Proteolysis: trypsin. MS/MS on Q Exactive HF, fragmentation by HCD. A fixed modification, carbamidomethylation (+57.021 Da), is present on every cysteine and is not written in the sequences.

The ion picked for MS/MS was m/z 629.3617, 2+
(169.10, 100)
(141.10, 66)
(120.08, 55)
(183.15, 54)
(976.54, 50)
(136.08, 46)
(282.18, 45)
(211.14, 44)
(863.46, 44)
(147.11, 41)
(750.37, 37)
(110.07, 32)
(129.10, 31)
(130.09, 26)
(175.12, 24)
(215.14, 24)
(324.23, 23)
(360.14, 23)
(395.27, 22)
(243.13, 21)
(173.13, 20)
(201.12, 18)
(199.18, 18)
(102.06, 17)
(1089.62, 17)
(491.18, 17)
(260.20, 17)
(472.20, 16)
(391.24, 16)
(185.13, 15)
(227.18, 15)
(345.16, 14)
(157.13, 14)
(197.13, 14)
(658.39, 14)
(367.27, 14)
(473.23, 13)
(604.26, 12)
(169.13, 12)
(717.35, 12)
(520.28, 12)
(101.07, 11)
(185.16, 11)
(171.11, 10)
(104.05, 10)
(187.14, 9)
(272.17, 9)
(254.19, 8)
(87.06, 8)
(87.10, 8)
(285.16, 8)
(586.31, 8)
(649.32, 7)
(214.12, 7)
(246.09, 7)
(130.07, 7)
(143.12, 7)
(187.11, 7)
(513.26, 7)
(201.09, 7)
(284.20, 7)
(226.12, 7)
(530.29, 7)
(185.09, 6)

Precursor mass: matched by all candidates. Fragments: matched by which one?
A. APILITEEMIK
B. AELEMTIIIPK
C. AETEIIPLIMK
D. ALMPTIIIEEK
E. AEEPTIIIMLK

Option: A; peptide: APILITEEMIK.

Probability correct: 99%
Fragment matches:
m/z 102.06: imm. E
m/z 104.05: imm. M
m/z 129.10: y1-H2O
m/z 130.09: y1-NH3
m/z 141.10: a2
m/z 147.11: y1
m/z 169.10: b2
m/z 254.19: a3
m/z 260.20: y2
m/z 282.18: b3
m/z 324.23: PIL internal
m/z 360.14: TEE internal
m/z 367.27: a4
m/z 391.24: y3
m/z 395.27: b4
m/z 473.23: ITEE internal
m/z 491.18: TEEM internal
m/z 520.28: y4
m/z 649.32: y5
m/z 750.37: y6
m/z 863.46: y7
m/z 976.54: y8
m/z 1089.62: y9